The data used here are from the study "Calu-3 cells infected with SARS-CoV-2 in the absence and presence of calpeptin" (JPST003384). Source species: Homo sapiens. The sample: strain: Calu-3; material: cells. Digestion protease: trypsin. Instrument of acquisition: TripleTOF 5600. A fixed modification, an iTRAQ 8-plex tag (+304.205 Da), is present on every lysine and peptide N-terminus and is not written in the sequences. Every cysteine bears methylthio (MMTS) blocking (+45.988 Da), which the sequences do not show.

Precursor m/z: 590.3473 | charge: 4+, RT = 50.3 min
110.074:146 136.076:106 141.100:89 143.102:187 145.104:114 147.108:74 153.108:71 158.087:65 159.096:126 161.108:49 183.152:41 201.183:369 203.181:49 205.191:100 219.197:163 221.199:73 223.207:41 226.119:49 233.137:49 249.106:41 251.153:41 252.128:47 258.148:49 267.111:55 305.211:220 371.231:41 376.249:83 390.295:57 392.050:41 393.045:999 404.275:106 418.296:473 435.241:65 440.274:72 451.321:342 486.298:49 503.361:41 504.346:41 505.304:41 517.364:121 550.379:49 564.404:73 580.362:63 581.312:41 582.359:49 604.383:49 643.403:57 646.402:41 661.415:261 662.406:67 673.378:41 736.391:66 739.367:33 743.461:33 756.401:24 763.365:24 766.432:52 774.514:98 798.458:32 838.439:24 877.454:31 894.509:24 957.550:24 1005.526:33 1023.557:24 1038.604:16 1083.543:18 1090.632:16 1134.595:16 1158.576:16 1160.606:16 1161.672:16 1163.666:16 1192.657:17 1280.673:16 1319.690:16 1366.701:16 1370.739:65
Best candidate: IVSGIITPIHEQWEK, 0.99
Modified residues: only the fixed ones
Molecular formula: C95[13C]14H176N26[15N]2O29
Mass error: +1.4 ppm
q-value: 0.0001
Species: Homo sapiens
Measured neutral mass: 2357.360 Da
Marked peaks: 451.321 -> y1 +K | 580.362 -> y2 +E | 766.432 -> y3 +W | 894.509 -> y4 +Q | 1023.557 -> y5 +E | 1160.606 -> y6 +H | 1370.739 -> y8 +PI | 736.391 -> y9 2+ +T | 418.296 -> b1 +I | 517.364 -> b2 +V | 661.415 -> b4 +SG | 774.514 -> b5 +I | 1005.526 -> y5-H2O | 643.403 -> b4-H2O | 390.295 -> a1 | 371.231 -> SGII internal | 110.074 -> imm(H) | 305.211 -> intact tag